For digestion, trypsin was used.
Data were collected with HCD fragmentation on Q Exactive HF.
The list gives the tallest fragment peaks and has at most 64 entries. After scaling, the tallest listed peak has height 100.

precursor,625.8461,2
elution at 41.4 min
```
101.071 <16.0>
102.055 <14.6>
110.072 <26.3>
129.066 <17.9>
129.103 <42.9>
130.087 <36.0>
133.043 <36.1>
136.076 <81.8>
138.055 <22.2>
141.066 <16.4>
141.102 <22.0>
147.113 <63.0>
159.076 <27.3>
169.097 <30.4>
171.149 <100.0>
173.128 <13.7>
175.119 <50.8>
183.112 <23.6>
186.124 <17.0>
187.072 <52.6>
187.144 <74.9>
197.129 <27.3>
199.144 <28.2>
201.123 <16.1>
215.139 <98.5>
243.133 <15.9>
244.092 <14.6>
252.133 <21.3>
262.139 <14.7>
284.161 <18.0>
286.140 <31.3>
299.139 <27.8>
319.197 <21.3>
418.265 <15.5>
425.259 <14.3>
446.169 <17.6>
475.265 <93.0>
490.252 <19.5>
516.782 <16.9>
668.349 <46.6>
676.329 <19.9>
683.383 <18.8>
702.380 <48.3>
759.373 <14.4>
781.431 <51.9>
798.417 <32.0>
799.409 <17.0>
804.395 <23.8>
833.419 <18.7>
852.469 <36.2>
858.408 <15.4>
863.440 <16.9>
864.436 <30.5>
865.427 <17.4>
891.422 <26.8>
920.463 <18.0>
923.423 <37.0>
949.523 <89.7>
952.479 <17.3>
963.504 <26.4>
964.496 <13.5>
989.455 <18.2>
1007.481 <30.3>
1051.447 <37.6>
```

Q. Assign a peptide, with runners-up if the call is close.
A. LSTPAINEHIR
Certainty: 0.99

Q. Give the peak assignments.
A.
y8++: 475.27
y8: 949.52
y6: 781.43
y1: 175.12
y5: 668.35
y7: 852.47
int. STP: 286.14
immonium H: 110.07
b2-H2O: 183.11
b3-H2O: 284.16
y9-H2O++: 516.78
b2: 201.12
immonium E: 102.06
y3: 425.26
a2: 173.13

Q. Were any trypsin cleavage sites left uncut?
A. No site was missed.

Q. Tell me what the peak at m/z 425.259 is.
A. The ion y3 gives the peak at m/z 425.259; it corresponds to the last 3 residues (HIR), charge 1+.